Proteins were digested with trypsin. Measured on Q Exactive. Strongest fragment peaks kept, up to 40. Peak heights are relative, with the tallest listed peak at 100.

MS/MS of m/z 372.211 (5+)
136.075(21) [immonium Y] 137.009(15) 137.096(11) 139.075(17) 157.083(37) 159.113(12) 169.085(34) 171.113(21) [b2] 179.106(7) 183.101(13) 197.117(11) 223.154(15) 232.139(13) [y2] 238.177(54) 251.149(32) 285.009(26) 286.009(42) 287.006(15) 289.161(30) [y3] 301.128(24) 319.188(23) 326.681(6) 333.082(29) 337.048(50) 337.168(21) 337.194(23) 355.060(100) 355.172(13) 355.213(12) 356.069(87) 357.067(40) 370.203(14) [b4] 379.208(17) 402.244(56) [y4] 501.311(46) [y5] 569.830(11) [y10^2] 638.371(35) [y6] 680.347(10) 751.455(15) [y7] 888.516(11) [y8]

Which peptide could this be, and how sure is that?
LGAQSVYHLHIHVLGGR
Confidence: high, 99%